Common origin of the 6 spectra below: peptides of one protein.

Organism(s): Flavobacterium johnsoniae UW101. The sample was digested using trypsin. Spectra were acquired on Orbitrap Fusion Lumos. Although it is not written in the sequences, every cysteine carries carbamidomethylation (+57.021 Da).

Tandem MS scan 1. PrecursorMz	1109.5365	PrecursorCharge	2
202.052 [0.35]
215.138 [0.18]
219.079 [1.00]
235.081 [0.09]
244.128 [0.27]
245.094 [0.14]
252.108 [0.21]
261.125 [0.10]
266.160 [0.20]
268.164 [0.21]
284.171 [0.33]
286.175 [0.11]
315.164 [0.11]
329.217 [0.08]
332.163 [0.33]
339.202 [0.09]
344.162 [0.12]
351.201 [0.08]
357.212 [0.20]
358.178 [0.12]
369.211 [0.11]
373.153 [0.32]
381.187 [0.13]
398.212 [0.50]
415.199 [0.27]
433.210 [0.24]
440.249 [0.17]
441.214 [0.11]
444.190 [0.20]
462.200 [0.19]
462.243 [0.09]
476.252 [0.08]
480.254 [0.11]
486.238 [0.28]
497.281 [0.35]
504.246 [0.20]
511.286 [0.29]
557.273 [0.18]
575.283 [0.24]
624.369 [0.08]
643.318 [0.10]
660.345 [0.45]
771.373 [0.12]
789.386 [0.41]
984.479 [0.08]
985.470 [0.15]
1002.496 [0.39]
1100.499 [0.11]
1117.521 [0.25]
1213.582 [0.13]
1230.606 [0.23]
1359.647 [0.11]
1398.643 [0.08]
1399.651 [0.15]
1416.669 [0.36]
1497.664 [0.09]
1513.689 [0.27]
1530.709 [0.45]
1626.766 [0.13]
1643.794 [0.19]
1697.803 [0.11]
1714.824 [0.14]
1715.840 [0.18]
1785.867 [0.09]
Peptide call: AM[+15.9949]ITAALNGELDNVEYVNHK
Assignment confidence: high, 99%
Ions assigned:
219.079 b2
398.212 y3
660.345 y5
1530.709 y13
789.386 y6
1002.496 y8
1416.669 y12
497.281 y4
332.163 b3
284.171 y2
511.286 b6-CH4SO
486.238 b5-H2O
244.128 internal TAA
415.199 b4-H2O
1513.689 y13-NH3
1117.521 y9
433.210 b4
575.283 b6
1230.606 y10
252.108 internal NH
268.164 b3-CH4SO
504.246 b5
357.212 internal ITAA
266.160 y2-H2O
1643.794 y14
215.138 internal IT
557.273 b6-H2O
1715.840 y15 13C
440.249 b5-CH4SO
985.470 y8-NH3
1399.651 y12-NH3
1714.824 y15
1626.766 y14-NH3
1213.582 y10-NH3
381.187 y3-NH3
771.373 y6-H2O
1697.803 y15-NH3
286.175 internal ITA
369.211 b4-CH4SO
480.254 y4-NH3
1359.647 y11
1100.499 y9-NH3
261.125 internal M[+15.9949]I
643.318 y5-NH3
1785.867 y16
984.479 y8-H2O
476.252 a5
624.369 b7-CH4SO

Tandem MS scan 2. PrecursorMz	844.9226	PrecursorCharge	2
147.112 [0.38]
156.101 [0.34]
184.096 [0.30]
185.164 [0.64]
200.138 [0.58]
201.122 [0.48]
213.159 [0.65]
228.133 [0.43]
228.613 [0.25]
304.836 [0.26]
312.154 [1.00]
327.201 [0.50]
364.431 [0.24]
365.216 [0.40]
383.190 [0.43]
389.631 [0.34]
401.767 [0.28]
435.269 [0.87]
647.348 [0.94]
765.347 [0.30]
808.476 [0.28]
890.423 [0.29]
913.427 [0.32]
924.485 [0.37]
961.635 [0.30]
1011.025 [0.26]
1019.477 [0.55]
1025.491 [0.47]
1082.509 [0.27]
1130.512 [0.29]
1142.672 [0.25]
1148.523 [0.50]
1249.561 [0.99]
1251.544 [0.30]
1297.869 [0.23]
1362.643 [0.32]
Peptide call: VINLTEENEPDIFR
Assignment confidence: high, 99%
Ions assigned:
1249.561 y10
647.348 y5
435.269 y3
213.159 b2
185.164 a2
200.138 internal IN-CO
1019.477 y8
1148.523 y9
327.201 b3
228.133 internal IN
1362.643 y11
1130.512 y9-H2O

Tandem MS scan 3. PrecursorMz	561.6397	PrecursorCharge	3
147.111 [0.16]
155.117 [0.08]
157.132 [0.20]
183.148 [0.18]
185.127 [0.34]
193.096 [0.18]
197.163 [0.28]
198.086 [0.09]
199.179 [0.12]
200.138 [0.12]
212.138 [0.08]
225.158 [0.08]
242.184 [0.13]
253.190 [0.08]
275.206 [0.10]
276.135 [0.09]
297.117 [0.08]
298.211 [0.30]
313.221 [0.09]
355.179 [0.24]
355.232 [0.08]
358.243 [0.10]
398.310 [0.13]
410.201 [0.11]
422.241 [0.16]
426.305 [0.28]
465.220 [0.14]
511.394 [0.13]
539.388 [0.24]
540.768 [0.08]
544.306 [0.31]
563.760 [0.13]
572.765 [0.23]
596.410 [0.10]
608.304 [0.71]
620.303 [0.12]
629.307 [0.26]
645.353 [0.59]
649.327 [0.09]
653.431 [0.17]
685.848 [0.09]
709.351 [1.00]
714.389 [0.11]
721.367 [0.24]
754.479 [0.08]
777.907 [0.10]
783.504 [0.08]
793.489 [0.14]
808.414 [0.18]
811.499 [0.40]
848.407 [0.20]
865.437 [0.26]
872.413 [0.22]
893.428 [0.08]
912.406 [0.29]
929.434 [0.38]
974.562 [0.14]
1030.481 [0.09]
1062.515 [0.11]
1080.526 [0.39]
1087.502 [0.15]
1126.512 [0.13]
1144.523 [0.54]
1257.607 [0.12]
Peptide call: KIALIGGTGYTGEM[+15.9949]KK
Assignment confidence: high, 99%
Ions assigned:
709.351 y6
608.304 y5
645.353 y6-CH4SO
1144.523 y11
811.499 b9
1080.526 y11-CH4SO
929.434 y8
185.127 internal IA
544.306 y5-CH4SO
298.211 internal IAL
912.406 y8-NH3
426.305 b4
865.437 y8-CH4SO
629.307 y12 2+
721.367 y14 2+
539.388 b5
355.179 y6 2+
572.765 y11 2+
872.413 y7
157.132 internal IA-CO
808.414 y7-CH4SO
653.431 b7
147.111 y1
422.241 y3
1087.502 y10
465.220 y8 2+
974.562 b10
793.489 b9-H2O
1126.512 y11-H2O
398.310 a4
563.760 y11-H2O 2+
242.184 b2
511.394 a5
1257.607 y12
620.303 y12-H2O 2+
275.206 y2
777.907 y15 2+
596.410 b6
358.243 y3-CH4SO
276.135 internal M[+15.9949]K
685.848 y13 2+
1030.481 y9
313.221 b3
754.479 b8
225.158 b2-NH3
355.232 internal ALIG
540.768 y11-CH4SO 2+
783.504 a9

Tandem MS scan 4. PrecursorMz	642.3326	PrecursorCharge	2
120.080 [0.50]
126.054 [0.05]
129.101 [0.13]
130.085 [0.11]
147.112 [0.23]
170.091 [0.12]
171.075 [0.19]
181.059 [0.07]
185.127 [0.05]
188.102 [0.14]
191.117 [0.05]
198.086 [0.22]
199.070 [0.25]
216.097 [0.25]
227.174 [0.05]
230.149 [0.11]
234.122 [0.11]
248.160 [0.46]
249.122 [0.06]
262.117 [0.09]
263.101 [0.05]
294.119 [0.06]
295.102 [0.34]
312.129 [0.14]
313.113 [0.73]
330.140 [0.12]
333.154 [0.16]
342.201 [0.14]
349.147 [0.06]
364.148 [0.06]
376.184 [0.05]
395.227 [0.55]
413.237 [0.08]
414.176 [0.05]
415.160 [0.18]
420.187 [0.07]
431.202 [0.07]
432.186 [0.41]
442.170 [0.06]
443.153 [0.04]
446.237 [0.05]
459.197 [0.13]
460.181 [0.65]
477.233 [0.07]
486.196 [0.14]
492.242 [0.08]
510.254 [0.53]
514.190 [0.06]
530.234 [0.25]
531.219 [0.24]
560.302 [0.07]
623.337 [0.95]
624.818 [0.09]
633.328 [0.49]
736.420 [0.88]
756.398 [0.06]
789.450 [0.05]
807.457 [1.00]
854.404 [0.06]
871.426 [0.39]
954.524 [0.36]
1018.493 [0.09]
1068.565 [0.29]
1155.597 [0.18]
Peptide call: QSNFAILDFTK
Assignment confidence: high, 99%
Ions assigned:
807.457 y7
623.337 y5
736.420 y6
313.113 b3-NH3
460.181 b4-NH3
395.227 y3
510.254 y4
120.080 F immonium
633.328 p-H2O 2+
248.160 y2
871.426 b8-H2O
954.524 y8
1068.565 y9
530.234 b5-H2O
216.097 b2
199.070 b2-NH3
531.219 b5-NH3
147.112 y1
198.086 b2-H2O
1155.597 y10
333.154 internal NFA
188.102 a2
342.201 internal ILD
312.129 b3-H2O
459.197 b4-H2O
129.101 y1-H2O
330.140 b3
130.085 y1-NH3
234.122 internal NF-CO
230.149 y2-H2O
1018.493 b9-H2O
262.117 internal NF
413.237 internal AILD
492.242 y4-H2O
477.233 internal LDFT
420.187 internal SNFA
364.148 internal DFT
756.398 b7-H2O
249.122 internal FT
349.147 internal SNF
446.237 internal NFAI
789.450 y7-H2O
263.101 internal DF
376.184 internal LDF
185.127 internal AI
227.174 internal IL

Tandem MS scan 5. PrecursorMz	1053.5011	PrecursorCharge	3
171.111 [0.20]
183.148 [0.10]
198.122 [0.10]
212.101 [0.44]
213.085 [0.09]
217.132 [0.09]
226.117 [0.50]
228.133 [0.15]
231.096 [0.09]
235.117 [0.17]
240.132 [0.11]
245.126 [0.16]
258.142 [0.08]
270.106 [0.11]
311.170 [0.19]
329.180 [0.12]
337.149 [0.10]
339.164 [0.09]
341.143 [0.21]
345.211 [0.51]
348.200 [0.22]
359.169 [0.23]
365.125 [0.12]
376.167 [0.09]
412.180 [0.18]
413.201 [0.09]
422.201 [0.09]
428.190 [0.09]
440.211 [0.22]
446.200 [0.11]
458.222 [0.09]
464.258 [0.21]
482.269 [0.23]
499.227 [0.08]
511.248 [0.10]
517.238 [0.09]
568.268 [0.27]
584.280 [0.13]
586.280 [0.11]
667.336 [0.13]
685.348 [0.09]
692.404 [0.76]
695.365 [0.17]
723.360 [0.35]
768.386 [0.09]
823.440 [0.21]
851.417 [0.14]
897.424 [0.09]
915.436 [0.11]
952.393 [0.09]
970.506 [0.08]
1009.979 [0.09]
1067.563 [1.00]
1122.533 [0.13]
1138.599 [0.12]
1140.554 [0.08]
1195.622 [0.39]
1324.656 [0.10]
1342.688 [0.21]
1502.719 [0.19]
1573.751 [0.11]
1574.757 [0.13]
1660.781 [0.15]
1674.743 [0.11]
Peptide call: VAGTEAGVTEPQPNFSACFGAPFMPLHPTK
Assignment confidence: high, 99%
Ions assigned:
1067.563 y9
692.404 y6
345.211 y3
226.117 internal PQ
212.101 internal PN
1195.622 y11
723.360 internal PFMPLH
568.268 b7-H2O
482.269 y4
359.169 internal PNF
440.211 b5-H2O
348.200 internal PLH
464.258 y4-H2O
1342.688 y12
823.440 y7
171.111 b2
311.170 b4-H2O
1502.719 y13
235.117 internal HP
245.126 internal PF
228.133 b3
1660.781 y15
667.336 b8-H2O
584.280 internal PQPNF
1574.757 y14 13C
1122.533 y20 2+
1138.599 y10
365.125 internal CFG
329.180 b4
915.436 b10
1573.751 y14
446.200 internal PNFS
586.280 b7
240.132 internal GVT-H2O
198.122 internal PQ-CO
511.248 b6-H2O
213.085 internal TE-H2O
897.424 b10-H2O
376.167 internal PFM
231.096 internal TE
217.132 internal PF-CO
768.386 b9-H2O
1009.979 y18 2+
458.222 b5
517.238 internal PNFSA
685.348 b8
1140.554 b12
258.142 internal GVT
970.506 y8

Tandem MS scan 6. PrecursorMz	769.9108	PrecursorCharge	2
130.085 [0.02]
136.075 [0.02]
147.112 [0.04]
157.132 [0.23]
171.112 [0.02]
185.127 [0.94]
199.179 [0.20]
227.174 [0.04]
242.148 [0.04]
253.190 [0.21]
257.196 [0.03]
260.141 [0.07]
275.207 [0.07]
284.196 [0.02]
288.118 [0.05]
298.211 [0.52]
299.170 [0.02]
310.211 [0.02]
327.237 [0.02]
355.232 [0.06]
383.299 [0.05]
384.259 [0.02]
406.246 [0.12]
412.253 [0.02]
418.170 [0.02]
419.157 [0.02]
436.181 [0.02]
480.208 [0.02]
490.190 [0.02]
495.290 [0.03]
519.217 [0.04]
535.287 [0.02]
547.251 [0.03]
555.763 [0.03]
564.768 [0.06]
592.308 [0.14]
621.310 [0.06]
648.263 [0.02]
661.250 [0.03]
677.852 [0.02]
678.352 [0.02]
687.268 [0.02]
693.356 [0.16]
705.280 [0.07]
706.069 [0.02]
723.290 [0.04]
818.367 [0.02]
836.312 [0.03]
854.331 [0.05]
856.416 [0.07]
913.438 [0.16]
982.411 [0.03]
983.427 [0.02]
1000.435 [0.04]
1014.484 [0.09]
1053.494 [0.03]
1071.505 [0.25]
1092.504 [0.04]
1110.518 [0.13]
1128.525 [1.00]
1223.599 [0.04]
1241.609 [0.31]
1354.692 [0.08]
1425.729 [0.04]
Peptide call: IALIGGTGYTGEMKK
Assignment confidence: high, 99%
Ions assigned:
1128.525 y11
185.127 b2
298.211 b3
1241.609 y12
1071.505 y10
157.132 a2
199.179 internal LI-CO
913.438 y8
693.356 y6
592.308 y5
1110.518 y11-H2O
406.246 y3
1014.484 y9
1354.692 y13
856.416 y7
275.207 y2
260.141 internal MK
564.768 y11 2+
621.310 y12 2+
355.232 internal ALIG
288.118 internal TGE
227.174 internal LI
147.112 y1
1223.599 y12-H2O
1425.729 y14
1053.494 y10-H2O
555.763 y11-H2O 2+
257.196 y2-H2O
678.352 y13 2+ 13C
535.287 y4
284.196 internal LIG
130.085 y1-NH3
677.852 y13 2+
419.157 internal TGEM
171.112 internal IG
136.075 Y immonium

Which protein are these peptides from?
Phosphoenolpyruvate carboxykinase (ATP) (pckA, A5FK68).

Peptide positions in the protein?
QSNFAILDFTK (175-185), KIALIGGTGYTGEMKK (186-201), IALIGGTGYTGEMKK (187-201), VINLTEENEPDIFR (279-292), VAGTEAGVTEPQPNFSACFGAPFMPLHPTK (381-410), AMITAALNGELDNVEYVNHK (451-470).

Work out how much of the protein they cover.
91 out of 534 residues (17%).